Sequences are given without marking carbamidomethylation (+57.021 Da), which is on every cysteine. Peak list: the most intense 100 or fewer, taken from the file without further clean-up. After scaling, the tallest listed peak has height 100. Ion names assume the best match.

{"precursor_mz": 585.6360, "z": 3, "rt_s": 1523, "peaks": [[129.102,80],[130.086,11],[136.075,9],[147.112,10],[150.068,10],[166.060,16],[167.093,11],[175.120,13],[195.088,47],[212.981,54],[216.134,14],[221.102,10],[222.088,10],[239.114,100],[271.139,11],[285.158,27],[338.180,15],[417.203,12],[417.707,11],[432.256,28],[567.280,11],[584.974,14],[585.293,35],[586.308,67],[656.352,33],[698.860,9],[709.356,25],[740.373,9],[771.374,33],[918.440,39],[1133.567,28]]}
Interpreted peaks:
175.120  y1
432.256  y4
285.158  y5^2
656.352  y6
771.374  y7
918.440  y8
1133.567  y10
567.280  y10^2
239.114  b2
338.180  b3
709.356  b7
221.102  b2-18
216.134  SK internal
271.139  VNG internal
Top hit: THVNGISKFDSHAVSR, high
Elemental formula: C75H119N25O24; Matched intensity: 48%; Cleavages seen: 10 of 15; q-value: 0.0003; Protein: MIB/HERC2 domain-containing protein (DPMN_077952, A0A9D3YQA5); Species: Dreissena polymorpha; Order not shown by the fragments: T1-H2, N4-I6, A13-S15

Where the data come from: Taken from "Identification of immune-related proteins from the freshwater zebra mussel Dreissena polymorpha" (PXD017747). This one is from Dreissena polymorpha. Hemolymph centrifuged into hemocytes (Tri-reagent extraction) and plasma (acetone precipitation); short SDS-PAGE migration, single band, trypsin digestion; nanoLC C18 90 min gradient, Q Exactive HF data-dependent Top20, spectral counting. Protein digestion was performed with trypsin. Which instrument? Q Exactive HF.